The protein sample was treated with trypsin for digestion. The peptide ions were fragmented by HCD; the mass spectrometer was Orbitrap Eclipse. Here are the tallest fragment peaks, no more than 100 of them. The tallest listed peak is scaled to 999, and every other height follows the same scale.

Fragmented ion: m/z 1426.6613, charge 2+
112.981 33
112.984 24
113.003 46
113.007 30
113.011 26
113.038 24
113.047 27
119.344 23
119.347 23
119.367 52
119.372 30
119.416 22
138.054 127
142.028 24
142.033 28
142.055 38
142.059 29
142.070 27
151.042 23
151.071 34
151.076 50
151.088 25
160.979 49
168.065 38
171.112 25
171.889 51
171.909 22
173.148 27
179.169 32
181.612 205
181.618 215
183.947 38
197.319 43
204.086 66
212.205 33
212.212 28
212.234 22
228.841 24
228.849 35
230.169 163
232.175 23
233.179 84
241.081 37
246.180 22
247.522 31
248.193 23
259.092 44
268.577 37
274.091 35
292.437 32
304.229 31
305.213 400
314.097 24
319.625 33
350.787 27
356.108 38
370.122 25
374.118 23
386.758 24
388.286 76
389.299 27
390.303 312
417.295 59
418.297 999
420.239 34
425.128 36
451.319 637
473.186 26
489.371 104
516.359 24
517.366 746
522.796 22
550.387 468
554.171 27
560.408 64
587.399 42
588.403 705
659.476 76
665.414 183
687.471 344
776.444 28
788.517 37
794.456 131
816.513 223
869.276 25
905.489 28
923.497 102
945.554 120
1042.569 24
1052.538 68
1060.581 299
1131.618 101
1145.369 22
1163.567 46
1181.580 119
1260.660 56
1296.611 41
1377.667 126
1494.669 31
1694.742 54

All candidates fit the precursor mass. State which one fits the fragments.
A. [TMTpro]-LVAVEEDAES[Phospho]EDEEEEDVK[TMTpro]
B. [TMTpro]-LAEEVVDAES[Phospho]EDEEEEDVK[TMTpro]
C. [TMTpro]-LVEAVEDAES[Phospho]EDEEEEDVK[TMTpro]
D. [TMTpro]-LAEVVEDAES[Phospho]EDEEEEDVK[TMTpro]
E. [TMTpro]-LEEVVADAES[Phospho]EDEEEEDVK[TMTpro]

Option A. Count of matched b and y ions: 17 for A, 13 for B, 15 for C, 14 for D and 13 for E.

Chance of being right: 99%
Explained peaks: internal VA = 171.112, internal EE-H2O = 241.081, internal EE = 259.092, cleaved tag = 305.213, internal EED-H2O = 356.108, internal EED = 374.118, a1 = 390.303, b1 = 418.297, y1 = 451.319, internal VEED = 473.186, a2 = 489.371, b2 = 517.366, y2 = 550.387, a3 = 560.408, b3 = 588.403, a4 = 659.476, y3 = 665.414, b4 = 687.471, y4-H2O = 776.444, a5 = 788.517, y4 = 794.456, b5 = 816.513, y5-H2O = 905.489, y5 = 923.497, b6 = 945.554, b7-H2O = 1042.569, y6 = 1052.538, b7 = 1060.581, b8 = 1131.618, y7-H2O = 1163.567, y7 = 1181.580, b9 = 1260.660, y8 = 1296.611, parent-H3PO4²⁺ = 1377.667, y10-H3PO4 = 1494.669, y12-H3PO4 = 1694.742